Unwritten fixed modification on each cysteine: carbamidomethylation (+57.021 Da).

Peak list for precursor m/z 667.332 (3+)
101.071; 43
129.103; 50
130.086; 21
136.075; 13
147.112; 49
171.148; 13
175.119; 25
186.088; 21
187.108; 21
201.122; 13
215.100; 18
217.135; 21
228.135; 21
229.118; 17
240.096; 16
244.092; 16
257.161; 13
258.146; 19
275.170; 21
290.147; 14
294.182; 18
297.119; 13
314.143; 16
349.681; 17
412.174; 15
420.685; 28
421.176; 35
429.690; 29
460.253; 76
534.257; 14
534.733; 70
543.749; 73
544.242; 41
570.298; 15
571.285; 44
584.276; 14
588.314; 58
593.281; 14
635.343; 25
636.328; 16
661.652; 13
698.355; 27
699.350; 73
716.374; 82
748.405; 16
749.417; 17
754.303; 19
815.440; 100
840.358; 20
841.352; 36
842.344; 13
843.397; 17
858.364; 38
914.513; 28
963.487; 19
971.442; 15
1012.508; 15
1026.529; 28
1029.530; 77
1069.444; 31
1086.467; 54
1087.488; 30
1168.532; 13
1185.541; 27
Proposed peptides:
- QDQRENSIDVVQQGQQK [0.99]
Mods: none
Molecular formula: C80H134N28O32
Theoretical neutral mass: 1998.9719 Da
Matched intensity: 74%
Cleavages seen: 10 of 16
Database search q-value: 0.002
Neutral mass: 1998.974 Da
Order taken from the database: Q1-D2, Q3-S7, G14-Q15
Peak assignments:
  147.112 y(1)
  275.170 y(2)
  460.253 y(4)
  588.314 y(5)
  716.374 y(6)
  815.440 y(7)
  914.513 y(8)
  1029.530 y(9)
  244.092 b(2)
  858.364 b(7)
  429.690 b(7)²⁺
  971.442 b(8)
  1086.467 b(9)
  543.749 b(9)²⁺
  1185.541 b(10)
  593.281 b(10)²⁺
  129.103 y(1)-H2O
  130.086 y(1)-NH3
  257.161 y(2)-H2O
  258.146 y(2)-NH3
  571.285 y(5)-NH3
  699.350 y(6)-NH3
  1012.508 y(9)-NH3
  754.303 b(6)-NH3
  840.358 b(7)-H2O
  841.352 b(7)-NH3
  420.685 b(7)-H2O²⁺
  421.176 b(7)-NH3²⁺
  1069.444 b(9)-NH3
  534.733 b(9)-H2O²⁺
  1168.532 b(10)-NH3
  584.276 b(10)-H2O²⁺
  101.071 a(1)
  661.652 prec-NH3³⁺
  186.088 internal QG
  201.122 internal SI
  228.135 internal VQ
  229.118 internal ID
  314.143 internal QQG

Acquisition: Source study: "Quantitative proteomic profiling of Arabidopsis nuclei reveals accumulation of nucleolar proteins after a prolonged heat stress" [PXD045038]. Sample from Arabidopsis thaliana. Sample conditions: strain: Col-0; material: seedling nuclei; time: 15-day-old seedlings; medium: MS medium with 1% sucrose; extract: nuclear protein extract. Peptides were produced with trypsin as the protease. Data were collected on Q Exactive Plus.